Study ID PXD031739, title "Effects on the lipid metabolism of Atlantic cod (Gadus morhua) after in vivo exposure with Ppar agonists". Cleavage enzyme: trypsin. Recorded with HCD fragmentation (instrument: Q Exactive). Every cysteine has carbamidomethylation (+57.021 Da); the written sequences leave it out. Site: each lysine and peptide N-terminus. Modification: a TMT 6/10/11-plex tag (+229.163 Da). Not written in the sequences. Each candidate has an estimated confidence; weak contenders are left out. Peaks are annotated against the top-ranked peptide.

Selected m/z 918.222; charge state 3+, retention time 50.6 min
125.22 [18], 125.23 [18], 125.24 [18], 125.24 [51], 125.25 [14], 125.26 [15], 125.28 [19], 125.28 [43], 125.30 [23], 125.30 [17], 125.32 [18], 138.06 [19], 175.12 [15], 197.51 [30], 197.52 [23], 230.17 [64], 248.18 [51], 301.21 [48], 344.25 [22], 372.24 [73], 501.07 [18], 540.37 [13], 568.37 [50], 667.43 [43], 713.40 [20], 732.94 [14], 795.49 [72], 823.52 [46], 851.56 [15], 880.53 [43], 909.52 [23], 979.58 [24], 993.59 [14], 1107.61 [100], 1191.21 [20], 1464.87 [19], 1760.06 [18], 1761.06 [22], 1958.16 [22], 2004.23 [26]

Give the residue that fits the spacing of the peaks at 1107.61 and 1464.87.
The difference is 357.26, which corresponds to lysine (K) with a TMT 6/10/11-plex tag, residue mass 357.26.

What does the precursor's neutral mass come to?
The m/z less the proton mass (1.00728), all multiplied by 3, is 2751.644 Da.

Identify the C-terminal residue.
R (arginine).

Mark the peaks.
175.12,y1
713.40,y7
909.52,y9
1107.61,y11
1464.87,y12
732.94,y12 2+
1760.06,y15
880.53,y15 2+
1958.16,y17
979.58,y17 2+
1191.21,y21 2+
301.21,b1
372.24,b2
568.37,b4
667.43,b5
795.49,b6
993.59,b8
823.52,b12 2+
344.25,a2
540.37,a4
851.56,internal-PTPVVK
230.17,whole tag
1761.06,y15 13C

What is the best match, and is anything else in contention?
AAPVVQPTPVVKPTPVPTATPAR
Confidence: near certain